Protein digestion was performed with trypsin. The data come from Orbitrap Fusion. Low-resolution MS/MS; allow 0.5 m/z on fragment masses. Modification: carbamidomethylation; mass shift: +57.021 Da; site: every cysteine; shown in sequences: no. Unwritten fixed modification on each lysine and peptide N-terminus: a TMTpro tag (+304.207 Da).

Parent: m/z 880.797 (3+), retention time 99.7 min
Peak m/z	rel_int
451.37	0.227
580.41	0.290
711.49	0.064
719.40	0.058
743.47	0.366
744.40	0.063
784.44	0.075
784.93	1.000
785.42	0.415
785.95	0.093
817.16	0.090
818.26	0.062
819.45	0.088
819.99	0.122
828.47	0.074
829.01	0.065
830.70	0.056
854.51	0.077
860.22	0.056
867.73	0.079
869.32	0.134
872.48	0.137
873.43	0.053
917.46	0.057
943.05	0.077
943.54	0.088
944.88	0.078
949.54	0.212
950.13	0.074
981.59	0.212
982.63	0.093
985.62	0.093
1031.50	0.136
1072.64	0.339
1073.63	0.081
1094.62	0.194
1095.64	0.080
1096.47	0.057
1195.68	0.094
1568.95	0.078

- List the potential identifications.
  {"VEDAYVLTCNVSLEYEK": "99%"}

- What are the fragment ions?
  451.37  y(1)
580.41  y(2)
719.40  b(4)
743.47  y(3)
744.40  y(3) isotope
784.93  b(11) 2+
819.45  b(12)-H2O 2+
828.47  b(12) 2+
830.70  y(11) 2+
872.48  y(4)
873.43  y(4) isotope
949.54  b(14) 2+
981.59  b(6)
982.63  b(6) isotope
985.62  y(5)
1031.50  b(15) 2+
1072.64  y(6)
1073.63  y(6) isotope
1094.62  b(7)
1195.68  b(8)
1568.95  b(11)

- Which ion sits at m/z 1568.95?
  It is b(11) at m/z 1568.95: the first 11 residues (VEDAYVLTCNV), charge 1+.

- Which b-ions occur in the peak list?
  b4, b6, b7, b8, b11, b12, b14 and b15.

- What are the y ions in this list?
  y1, y2, y3, y4, y5, y6 and y11.